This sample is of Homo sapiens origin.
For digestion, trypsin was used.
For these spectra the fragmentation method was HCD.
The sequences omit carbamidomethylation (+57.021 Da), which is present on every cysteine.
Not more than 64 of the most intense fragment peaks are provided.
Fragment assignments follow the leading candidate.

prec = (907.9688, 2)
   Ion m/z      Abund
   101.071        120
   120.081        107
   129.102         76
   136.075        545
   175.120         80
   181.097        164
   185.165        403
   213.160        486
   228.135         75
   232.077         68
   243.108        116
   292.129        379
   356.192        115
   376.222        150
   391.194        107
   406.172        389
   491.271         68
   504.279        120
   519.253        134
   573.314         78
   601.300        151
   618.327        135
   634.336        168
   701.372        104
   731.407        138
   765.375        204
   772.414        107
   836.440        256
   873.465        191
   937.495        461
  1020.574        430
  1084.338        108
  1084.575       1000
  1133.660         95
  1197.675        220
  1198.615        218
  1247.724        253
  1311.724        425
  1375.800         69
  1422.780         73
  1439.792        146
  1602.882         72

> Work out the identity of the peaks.
mz,ion
175.120,y(1)
634.336,y(5)
765.375,y(6)
213.160,b(2)
376.222,b(3)
504.279,b(4)
618.327,b(5)
731.407,b(6)
701.372,y(6)-CH4SO
772.414,y(7)-CH4SO
873.465,y(8)-CH4SO
601.300,b(5)-NH3
185.165,a(2)
356.192,internal QNI
406.172,internal YQN
519.253,internal YQNI
101.071,imm. Q
120.081,imm. F
136.075,imm. Y

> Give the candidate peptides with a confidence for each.
LVYQNIFTAMQAM(+15.99)IR - 0.98

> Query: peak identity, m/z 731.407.
Ion: b(6). m/z: 731.407. Corresponds to the first 6 residues (LVYQNI), charge 1+.

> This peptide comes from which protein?
Guanine nucleotide-binding protein subunit alpha-11 (GNA11, P29992), residues 78 to 92; number of other genes with the same peptide: 2.

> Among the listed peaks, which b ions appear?
b2, b3, b4, b5 and b6.

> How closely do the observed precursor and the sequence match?
Theoretical m/z = 907.9682, thus error = +0.6 ppm.